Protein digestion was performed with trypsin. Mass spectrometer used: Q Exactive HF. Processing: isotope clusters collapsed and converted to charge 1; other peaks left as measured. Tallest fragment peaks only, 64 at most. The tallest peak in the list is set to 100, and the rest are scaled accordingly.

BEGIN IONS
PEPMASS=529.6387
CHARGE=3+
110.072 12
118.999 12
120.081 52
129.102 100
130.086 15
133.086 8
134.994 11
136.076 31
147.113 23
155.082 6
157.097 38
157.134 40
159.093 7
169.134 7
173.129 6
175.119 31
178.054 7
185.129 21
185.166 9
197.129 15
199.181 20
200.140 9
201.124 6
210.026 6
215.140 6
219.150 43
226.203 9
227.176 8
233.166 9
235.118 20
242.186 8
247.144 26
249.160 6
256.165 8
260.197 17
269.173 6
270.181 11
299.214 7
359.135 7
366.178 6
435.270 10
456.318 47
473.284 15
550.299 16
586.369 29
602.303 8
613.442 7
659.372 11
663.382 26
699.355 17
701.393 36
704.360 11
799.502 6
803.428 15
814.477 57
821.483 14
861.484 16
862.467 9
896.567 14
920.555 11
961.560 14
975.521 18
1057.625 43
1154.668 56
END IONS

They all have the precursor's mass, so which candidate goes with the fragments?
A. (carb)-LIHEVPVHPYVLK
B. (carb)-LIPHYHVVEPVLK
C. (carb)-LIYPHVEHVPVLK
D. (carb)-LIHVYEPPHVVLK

C: (carb)-LIYPHVEHVPVLK. Matches among the b and y ions: 5 for A, 7 for B, 10 for C and 5 for D.

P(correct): 0.90
What each peak is: y1 at 147.11; y2 at 260.20; y4 at 456.32; y7 at 821.48; y8 at 920.56; y9 at 1057.63; y10 at 1154.67; y11++ at 659.37; b1 at 157.10; b2 at 270.18; y1-NH3 at 130.09; a1 at 129.10; a2 at 242.19; int. HVE at 366.18; int. PHVEHV at 699.36; Imm-H at 110.07; Imm-Y at 136.08